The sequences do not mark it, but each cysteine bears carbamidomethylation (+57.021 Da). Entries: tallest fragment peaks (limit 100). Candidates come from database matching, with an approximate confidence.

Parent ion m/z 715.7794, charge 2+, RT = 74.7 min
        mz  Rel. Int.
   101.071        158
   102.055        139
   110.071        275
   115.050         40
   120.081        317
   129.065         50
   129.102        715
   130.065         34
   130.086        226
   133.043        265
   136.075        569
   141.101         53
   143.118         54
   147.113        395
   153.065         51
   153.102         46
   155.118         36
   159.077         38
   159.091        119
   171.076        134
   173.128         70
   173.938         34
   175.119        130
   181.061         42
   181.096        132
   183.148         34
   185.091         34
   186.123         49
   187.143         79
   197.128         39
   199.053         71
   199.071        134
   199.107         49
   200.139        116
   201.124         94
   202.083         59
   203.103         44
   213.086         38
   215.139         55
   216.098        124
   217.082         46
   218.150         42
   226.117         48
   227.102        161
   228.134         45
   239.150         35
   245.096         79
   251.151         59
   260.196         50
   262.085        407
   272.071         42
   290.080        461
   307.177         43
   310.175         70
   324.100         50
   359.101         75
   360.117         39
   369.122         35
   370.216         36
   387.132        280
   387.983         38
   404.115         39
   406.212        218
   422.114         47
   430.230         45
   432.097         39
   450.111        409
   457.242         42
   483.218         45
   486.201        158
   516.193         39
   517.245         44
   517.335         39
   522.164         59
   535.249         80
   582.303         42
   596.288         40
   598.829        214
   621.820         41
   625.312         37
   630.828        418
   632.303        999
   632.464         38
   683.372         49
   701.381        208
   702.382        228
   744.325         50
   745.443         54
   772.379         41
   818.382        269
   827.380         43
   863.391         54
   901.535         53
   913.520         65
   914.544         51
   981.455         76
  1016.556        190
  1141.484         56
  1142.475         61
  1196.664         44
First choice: CECYWPECVK
Probability correct: 0.99
Competing matches: none found
Error: -1.6 ppm
Taxon: Mytilus edulis
Residues the ladder does not order: C1-E2, C8-V9
Peak annotations:
147.113: y_1 +K
406.212: y_3 +CV
535.249: y_4 +E
632.303: y_5 +P
818.382: y_6 +W
981.455: y_7 +Y
1141.484: y_8 +C
290.080: b_2 +CE
450.111: b_3 +C
129.102: y_1-H2O
130.086: y_1-NH3
517.245: y_4-H2O
272.071: b_2-H2O
432.097: b_3-H2O
133.043: a_1
262.085: a_2
422.114: a_3
369.122: internal PEC-H2O
387.132: internal PEC
486.201: internal PECV
102.055: imm. E
136.075: imm. Y
159.091: imm. W

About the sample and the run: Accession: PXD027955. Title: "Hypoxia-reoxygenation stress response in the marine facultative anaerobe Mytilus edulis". Biological source: Mytilus edulis. The sample: material: digestive gland mitochondria; extract: phosphoprotein enrichment; treatment: hypoxia-reoxygenation (10 min anoxia, 15 min reoxygenation). enzyme=trypsin. For these measurements the instrument was Q Exactive.